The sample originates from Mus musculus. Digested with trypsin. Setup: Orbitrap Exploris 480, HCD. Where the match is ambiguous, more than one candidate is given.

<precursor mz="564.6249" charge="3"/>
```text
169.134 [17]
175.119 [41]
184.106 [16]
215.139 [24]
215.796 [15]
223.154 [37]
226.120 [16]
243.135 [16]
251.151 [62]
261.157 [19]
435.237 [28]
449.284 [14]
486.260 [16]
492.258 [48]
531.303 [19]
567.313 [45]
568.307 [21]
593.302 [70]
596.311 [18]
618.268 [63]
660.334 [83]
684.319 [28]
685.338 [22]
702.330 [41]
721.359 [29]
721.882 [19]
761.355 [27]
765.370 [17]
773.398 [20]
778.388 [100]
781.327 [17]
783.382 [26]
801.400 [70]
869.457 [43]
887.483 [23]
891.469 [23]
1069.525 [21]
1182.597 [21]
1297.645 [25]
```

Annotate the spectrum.
175.119 y(1) +R, 435.237 y(3) +PY, 492.258 y(4) +G, 593.302 y(5) +T, 721.359 y(6) +Q, 778.388 y(7) +G, 891.469 y(8) +L, 486.260 b(4), 702.330 b(6) +ES, 801.400 b(7) +V, 761.355 y(7)-NH3, 684.319 b(6)-H2O, 783.382 b(7)-H2O, 1182.597 b(11)-H2O, 215.139 int(EL-CO), 243.135 int(EL)

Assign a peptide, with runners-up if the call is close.
KELDESVLGQTGPYR
P(correct): 0.99

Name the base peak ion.
The peak at m/z 778.388 is y(7): the last 7 residues (GQTGPYR), charge 1+.